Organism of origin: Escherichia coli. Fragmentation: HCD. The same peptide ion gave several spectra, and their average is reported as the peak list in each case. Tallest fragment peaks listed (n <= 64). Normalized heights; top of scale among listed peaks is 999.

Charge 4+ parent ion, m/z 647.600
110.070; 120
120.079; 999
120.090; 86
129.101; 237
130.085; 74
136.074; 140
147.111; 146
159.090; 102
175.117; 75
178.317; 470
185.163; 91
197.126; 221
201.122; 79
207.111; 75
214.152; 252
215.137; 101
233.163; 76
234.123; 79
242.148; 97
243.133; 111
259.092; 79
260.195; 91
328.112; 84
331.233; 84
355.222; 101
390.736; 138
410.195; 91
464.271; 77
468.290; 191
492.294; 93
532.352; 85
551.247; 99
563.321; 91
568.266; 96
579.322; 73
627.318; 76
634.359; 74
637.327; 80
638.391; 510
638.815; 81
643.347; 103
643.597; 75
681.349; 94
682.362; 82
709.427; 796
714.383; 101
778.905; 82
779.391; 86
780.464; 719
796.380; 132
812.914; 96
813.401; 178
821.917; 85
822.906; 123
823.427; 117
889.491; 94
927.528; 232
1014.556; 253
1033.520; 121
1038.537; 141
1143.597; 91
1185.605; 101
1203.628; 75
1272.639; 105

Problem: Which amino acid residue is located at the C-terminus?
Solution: Lysine (K)

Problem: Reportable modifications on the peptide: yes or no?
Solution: No reportable modification.

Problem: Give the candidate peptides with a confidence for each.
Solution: QLADSALDKLFLEESFAAGLHALK
Conf.: secure

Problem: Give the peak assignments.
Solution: imm F (120.079), y7 (709.427), y8 (780.464), y6 (638.391), y10 (1014.556), a2 (214.152), y1-H2O (129.101), y9 (927.528), y4 (468.290), y1 (147.111), b10-NH3 (1038.537), y8^2+ (390.736), b8-H2O (796.380), imm H (110.070), y15^2+ (823.427), internal LE (243.133), y12 (1272.639), precursor-NH3^4+ (643.347), internal LE-CO (215.137), b11-NH3 (1185.605), y7^2+ (355.222), b13-NH3^2+ (714.383), b2 (242.148), b6-H2O (568.266), b7-H2O (681.349), b4-H2O (410.195), y11 (1143.597), y2 (260.195), b15-H2O^2+ (821.917), y3 (331.233), b14-NH3^2+ (778.905), b7-H2O M+1 (682.362), internal EE (259.092), y9^2+ (464.271), precursor-NH3^4+ M+1 (643.597), y1-NH3 (130.085)

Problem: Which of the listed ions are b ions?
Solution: b2.

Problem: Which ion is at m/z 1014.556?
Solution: m/z 1014.556 is due to y10, that is, the last 10 residues (SFAAGLHALK), charge 1+.

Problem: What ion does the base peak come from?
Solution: The peak at m/z 120.079 is imm F: the immonium ion of phenylalanine.

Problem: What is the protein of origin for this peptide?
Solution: Phosphoserine aminotransferase (serC, P23721), residues 303 to 326.